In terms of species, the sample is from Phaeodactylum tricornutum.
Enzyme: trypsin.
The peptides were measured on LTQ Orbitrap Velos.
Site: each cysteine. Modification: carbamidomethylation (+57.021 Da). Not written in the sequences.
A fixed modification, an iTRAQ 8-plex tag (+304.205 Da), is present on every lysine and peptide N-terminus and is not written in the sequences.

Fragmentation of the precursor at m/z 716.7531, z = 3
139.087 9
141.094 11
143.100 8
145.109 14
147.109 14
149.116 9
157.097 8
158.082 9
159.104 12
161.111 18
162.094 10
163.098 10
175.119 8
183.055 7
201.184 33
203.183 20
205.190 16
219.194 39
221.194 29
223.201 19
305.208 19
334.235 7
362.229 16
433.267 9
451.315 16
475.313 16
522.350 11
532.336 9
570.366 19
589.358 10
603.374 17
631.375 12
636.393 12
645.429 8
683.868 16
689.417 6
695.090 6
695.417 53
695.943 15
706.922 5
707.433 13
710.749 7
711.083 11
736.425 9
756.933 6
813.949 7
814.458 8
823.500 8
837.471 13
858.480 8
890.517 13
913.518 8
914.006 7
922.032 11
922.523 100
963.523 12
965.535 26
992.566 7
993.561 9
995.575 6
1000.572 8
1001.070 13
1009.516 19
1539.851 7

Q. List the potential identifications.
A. GLGGFASDKANAK (confidence 99%)

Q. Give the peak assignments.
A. {"305.208": "whole tag", "334.235": "a1", "362.229": "b1", "451.315": "y1", "475.313": "b2", "522.350": "y2", "532.336": "b3", "570.366": "y5++", "589.358": "b4", "636.393": "y3", "689.417": "y4-H2O", "706.922": "y8++", "707.433": "y4", "710.749": "precursor-H2O+++", "711.083": "precursor-NH3+++", "736.425": "b5", "756.933": "b10++", "813.949": "b11++", "814.458": "b11++ 13C", "837.471": "y11++", "1009.516": "b8"}

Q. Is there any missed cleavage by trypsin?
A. Cleavage was missed after K9, for a total of 1.

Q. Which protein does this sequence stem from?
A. Nitrate/nitrite transporter (PTTT1_LOCUS48196, A0A8J9X9F9), residues 307 to 319.

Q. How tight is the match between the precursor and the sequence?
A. m/z calculated: 716.7562. Resulting error: -4.3 ppm.